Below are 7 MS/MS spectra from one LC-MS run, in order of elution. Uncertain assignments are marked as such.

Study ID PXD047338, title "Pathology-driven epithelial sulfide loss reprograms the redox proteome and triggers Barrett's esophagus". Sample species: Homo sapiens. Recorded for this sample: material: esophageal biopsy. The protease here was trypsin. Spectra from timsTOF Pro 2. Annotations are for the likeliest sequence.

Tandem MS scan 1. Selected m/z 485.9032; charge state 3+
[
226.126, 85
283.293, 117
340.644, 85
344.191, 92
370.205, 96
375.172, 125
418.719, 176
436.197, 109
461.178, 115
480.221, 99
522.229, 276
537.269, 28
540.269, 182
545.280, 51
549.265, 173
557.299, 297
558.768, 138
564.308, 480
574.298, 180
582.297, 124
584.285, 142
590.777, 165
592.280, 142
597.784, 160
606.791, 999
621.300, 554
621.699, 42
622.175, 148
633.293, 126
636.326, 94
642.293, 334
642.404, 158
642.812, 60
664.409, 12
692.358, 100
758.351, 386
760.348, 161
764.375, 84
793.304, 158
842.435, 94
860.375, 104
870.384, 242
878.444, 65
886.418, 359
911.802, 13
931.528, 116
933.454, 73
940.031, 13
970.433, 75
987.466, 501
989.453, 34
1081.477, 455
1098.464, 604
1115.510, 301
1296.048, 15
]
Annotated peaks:
m/z 522.229: y4
m/z 621.300: y5
m/z 758.351: y6
m/z 886.418: y7
m/z 987.466: y8
m/z 1115.510: y9
m/z 606.791: y10^2+
m/z 970.433: y8-17
m/z 549.265: y9-18^2+
m/z 597.784: y10-18^2+
m/z 480.221: precursor-17^3+
m/z 592.280: int(PQTQH)
First choice: ATAPQTQHVSPM[Dioxidation]R
ID confidence: 85%
Other contenders: other (confidence 15%)
Bonds covered: 7 of 12
Species: Homo sapiens

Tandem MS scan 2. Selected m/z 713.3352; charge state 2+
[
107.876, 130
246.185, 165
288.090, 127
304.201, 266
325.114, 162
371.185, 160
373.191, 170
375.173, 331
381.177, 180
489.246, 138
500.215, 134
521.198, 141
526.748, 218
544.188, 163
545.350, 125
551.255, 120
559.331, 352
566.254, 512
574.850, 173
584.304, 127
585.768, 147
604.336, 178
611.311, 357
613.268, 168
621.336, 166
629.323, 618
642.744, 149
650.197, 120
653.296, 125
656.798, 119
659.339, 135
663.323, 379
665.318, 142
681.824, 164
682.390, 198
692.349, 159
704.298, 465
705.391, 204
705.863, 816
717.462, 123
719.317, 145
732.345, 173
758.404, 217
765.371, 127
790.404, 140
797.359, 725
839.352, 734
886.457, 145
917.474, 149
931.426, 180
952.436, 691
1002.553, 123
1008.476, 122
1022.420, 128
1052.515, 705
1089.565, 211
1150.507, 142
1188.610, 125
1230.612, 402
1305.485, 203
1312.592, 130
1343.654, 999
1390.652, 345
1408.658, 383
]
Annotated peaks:
m/z 629.323: y5
m/z 839.352: y7
m/z 952.436: y8
m/z 1312.592: y11
m/z 656.798: y11^2+
m/z 375.173: b3
m/z 797.359: b7
m/z 611.311: y5-18
First choice: IM[Oxidation]NVIGEPIDER plus an aluminium ion in place of three protons (+23.958 Da), site not determined
ID confidence: 30%
Other contenders: other (confidence 70%)

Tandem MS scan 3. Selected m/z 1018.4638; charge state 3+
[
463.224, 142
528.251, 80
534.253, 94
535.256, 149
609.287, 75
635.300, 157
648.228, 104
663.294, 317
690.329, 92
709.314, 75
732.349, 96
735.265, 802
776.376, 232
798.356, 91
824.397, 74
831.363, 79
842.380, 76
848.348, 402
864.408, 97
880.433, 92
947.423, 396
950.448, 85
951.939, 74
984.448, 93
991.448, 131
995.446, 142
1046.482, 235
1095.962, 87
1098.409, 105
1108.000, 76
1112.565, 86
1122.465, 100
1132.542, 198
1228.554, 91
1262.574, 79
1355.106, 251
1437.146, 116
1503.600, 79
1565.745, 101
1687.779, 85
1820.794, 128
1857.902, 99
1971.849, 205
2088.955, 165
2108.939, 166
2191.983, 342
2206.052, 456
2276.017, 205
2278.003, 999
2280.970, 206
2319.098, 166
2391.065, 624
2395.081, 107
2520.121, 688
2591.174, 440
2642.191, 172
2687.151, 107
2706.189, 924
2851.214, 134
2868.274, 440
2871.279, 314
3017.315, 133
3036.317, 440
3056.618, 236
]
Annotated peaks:
m/z 648.228: y5
m/z 735.265: y6
m/z 848.348: y7
m/z 947.423: y8
m/z 1046.482: y9
m/z 2319.098: b21
m/z 1262.574: b11-18
m/z 995.446: b18-18^2+
m/z 2088.955: b19-18
First choice: TLYDAELSQMQSHISDTSVVLSM[Oxidation]DN[Ammonia-loss]NR
ID confidence: 20%
Other contenders: TLYDAELSQMQSHISDTSVVLSM[Oxidation]DNN[Ammonia-loss]R (confidence 20%); other (confidence 60%)

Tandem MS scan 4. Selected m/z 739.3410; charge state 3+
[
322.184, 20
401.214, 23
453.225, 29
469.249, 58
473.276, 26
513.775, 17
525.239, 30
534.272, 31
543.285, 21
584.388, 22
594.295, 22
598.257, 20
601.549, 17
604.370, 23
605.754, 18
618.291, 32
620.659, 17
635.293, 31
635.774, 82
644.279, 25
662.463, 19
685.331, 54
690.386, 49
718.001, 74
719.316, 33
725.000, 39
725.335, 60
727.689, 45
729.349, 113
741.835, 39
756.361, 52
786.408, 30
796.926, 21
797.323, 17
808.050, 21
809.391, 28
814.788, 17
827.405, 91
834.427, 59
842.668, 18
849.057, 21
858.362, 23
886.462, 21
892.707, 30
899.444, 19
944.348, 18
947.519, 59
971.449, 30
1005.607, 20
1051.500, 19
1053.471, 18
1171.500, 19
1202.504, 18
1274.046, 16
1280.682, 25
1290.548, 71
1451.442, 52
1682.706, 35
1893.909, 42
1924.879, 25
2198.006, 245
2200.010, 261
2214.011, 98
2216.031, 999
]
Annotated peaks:
m/z 322.184: y2
m/z 469.249: y3
m/z 685.331: y5
m/z 756.361: y6
m/z 827.405: y7
m/z 1924.879: y17
m/z 834.427: b8
m/z 947.519: b9
m/z 1290.548: b12
m/z 809.391: y7-18
m/z 618.291: b6-18
First choice: AGYTDKVVIGM[Oxidation]DVAASEFFR with an aluminium ion in place of three protons (+23.958 Da); the site is not settled
ID confidence: 40%
Other contenders: other (confidence 60%)

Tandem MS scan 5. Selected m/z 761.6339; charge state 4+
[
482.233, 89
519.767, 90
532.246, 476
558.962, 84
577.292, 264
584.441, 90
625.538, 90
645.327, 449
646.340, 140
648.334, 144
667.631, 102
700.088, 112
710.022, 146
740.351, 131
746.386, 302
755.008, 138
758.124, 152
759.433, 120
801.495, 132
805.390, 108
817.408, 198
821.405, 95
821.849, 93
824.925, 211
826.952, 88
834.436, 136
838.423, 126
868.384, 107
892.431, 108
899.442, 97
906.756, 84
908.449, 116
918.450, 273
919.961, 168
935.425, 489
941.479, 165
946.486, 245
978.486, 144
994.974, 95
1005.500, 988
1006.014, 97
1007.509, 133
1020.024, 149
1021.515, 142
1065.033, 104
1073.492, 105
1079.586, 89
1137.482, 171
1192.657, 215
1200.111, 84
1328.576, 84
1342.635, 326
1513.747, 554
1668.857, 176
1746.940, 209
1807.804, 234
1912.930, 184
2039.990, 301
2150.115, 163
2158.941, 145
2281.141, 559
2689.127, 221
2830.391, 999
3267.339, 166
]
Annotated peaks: nothing assigned
First choice: unknown

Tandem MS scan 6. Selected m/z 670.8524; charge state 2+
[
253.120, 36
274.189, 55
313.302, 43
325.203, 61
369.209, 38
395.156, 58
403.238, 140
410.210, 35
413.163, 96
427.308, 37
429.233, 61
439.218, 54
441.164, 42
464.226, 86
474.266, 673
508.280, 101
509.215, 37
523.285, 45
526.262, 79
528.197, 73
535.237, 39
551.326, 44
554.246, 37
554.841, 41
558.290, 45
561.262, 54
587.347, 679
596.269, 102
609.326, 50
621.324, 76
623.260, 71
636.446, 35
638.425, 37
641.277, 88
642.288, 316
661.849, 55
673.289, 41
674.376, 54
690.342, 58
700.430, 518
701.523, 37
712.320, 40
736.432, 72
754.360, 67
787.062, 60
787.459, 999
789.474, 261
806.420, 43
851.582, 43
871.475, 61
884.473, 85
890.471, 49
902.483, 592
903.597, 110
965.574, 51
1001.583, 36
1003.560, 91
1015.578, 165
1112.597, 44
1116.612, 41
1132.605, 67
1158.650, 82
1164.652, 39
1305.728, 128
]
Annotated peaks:
m/z 274.189: y2
m/z 403.238: y3
m/z 474.266: y4
m/z 587.347: y5
m/z 700.430: y6
m/z 787.459: y7
m/z 902.483: y8
m/z 1015.578: y9
m/z 1112.597: y10
m/z 439.218: b4
m/z 554.246: b5
m/z 641.277: b6
m/z 754.360: b7
m/z 884.473: y8-18
m/z 623.260: b6-18
m/z 661.849: precursor-18^2+
m/z 413.163: int(D[Dehydrated]LDS)
m/z 429.233: int(LDSI)
First choice: DLD[Dehydrated]LDSIIAEVR
ID confidence: 70%
Other contenders: D[Dehydrated]LDLDSIIAEVR (confidence 15%)

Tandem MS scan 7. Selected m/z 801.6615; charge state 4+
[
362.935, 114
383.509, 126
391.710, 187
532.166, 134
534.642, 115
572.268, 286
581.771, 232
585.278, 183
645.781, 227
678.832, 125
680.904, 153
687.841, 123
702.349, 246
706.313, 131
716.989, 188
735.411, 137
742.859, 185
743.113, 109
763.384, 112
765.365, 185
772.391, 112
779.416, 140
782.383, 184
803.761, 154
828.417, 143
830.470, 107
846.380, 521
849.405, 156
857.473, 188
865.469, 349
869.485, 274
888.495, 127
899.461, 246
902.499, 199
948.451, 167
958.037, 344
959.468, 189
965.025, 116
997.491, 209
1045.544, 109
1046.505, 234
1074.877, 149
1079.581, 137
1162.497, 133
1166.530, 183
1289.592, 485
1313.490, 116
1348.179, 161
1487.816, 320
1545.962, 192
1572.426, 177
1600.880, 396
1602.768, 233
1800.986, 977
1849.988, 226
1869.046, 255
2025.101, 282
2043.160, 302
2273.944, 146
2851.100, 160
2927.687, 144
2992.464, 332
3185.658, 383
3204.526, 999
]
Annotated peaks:
m/z 1487.816: y13
m/z 1600.880: y14
m/z 865.469: y15^2+
m/z 1800.986: y16
m/z 846.380: b8
m/z 959.468: b9
m/z 1046.505: b10
m/z 1289.592: b12
m/z 1602.768: b15
m/z 830.470: y7-17
m/z 735.411: y13-18^2+
m/z 2025.101: y18-17
m/z 572.268: b11-18^2+
m/z 849.405: b16-18^2+
First choice: KLEGDSTDLSDQIAELQAQIAELKM[Oxidation]QLAK with an M+1 precursor
ID confidence: 45%
Other contenders: KLEGDSTDLSDQIAELQAQIAELKM[Oxidation]Q[Deamidated]LAK (confidence 15%); KLEGDSTDLSDQ[Deamidated]IAELQAQIAELKM[Oxidation]QLAK (confidence 10%); other (confidence 30%)